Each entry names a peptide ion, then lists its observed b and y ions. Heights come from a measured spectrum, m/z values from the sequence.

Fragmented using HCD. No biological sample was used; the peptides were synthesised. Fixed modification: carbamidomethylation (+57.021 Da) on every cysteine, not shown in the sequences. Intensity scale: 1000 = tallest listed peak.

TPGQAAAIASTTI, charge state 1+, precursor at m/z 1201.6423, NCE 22
-----
710.383 1000 [b8];
781.420 660 [b9];
969.500 370 [b11];
597.299 360 [b7];
1070.548 340 [b12];
868.452 250 [b10];
526.262 170 [b6];
1003.542 170 [y11];
455.225 80 [b5];
676.388 50 [y7];
747.425 50 [y8];
818.462 40 [y9];
1100.595 40 [y12];
384.188 30 [b4];
605.350 30 [y6];
492.266 20 [y5];
946.520 20 [y10]
-----

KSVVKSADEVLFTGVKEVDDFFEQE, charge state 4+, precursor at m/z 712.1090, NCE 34
-----
1074.065 1000 [b20(2+)];
148.060 961 [y1];
276.119 590 [y2];
1147.599 449 [b21(2+)];
578.832 333 [b11(2+)];
522.290 321 [b10(2+)];
414.271 295 [b4];
1043.573 231 [b10];
844.411 205 [y22(3+)];
1156.657 192 [b11];
716.379 167 [b20(3+)];
542.366 141 [b5];
652.366 141 [b12(2+)];
1016.552 128 [b19(2+)];
405.162 115 [y3];
702.890 115 [b13(2+)];
731.401 115 [b14(2+)];
909.504 115 [b17(2+)];
944.505 115 [b9];
959.038 115 [b18(2+)];
472.756 103 [b9(2+)];
780.935 103 [b15(2+)];
315.203 90 [b3];
815.462 90 [b8];
1303.726 77 [b12];
216.134 51 [b2];
408.235 51 [b8(2+)];
606.672 38 [b17(3+)];
678.037 38 [b19(3+)];
1221.134 38 [b22(2+)];
639.695 26 [b18(3+)];
700.435 26 [b7]
-----

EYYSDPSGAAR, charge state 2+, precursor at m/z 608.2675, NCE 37
-----
558.299 1000 [y6];
760.358 150 [y8];
923.422 110 [y9];
293.113 70 [b2];
673.326 60 [y7];
461.247 50 [y5];
175.119 40 [y1];
279.653 40 [y6(2+)];
374.215 30 [y4];
246.156 20 [y2]
-----